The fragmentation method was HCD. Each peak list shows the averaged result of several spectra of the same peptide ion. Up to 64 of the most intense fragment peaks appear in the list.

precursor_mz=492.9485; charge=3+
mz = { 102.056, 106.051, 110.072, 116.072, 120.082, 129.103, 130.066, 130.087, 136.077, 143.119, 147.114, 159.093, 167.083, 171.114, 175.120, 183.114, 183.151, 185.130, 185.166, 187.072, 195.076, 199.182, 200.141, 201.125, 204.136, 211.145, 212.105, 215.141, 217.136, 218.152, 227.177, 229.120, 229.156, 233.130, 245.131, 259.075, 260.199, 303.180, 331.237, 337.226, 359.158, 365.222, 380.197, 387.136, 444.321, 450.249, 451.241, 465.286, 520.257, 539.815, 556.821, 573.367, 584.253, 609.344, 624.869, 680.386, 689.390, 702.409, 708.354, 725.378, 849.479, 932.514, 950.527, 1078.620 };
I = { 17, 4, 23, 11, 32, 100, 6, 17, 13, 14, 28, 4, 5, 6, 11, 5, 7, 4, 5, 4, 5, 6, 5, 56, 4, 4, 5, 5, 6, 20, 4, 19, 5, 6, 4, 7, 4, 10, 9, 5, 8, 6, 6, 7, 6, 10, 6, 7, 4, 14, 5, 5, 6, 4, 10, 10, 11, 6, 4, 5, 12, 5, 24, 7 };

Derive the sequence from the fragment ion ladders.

For the precursor at m/z 492.9485 in charge state 3+, the neutral mass is 1475.824 Da.

Here is the y series, read from the C-terminus and starting from water plus a proton (19.018):
y1 147.114: +128.096 = K
y2 218.152: +71.038 = A
y3 331.237: +113.085 = L/I
y4 444.321: +113.084 = L/I
y5 573.367: +129.046 = E
y6 702.409: +129.042 = E
y7 849.479: +147.070 = F
y8 950.527: +101.048 = T
y9 1078.620: +128.093 = K
End of the y ladder to MH+: 398.21 = a gap, left open

Reading, N- to C-terminus: {398.21}KTFEELLAK (unresolved stretches are given as masses). Mass does not tell L from I, so L stands for either.

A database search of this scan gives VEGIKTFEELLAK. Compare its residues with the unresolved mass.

The gap of 398.21 is VEGI, calculated 398.217.
Total: 1475.824 Da calculated, 1475.824 Da from the precursor.

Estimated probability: 0.99
What each peak is: {"immonium E": 102.06, "immonium F": 120.08, "y1-18": 129.10, "y1-17": 130.09, "int. GI-28": 143.12, "y1": 147.11, "int. GI": 171.11, "int. LA": 185.13, "int. EG": 187.07, "int. LL-28": 199.18, "y2-18": 200.14, "a2": 201.13, "y2": 218.15, "int. LL": 227.18, "b2": 229.12, "y3": 331.24, "y4": 444.32, "y9(2+)": 539.82, "y5": 573.37, "y11(2+)": 624.87, "y12-18(2+)": 680.39, "y12(2+)": 689.39, "y6": 702.41, "y7": 849.48, "y8-18": 932.51, "y8": 950.53, "y9": 1078.62}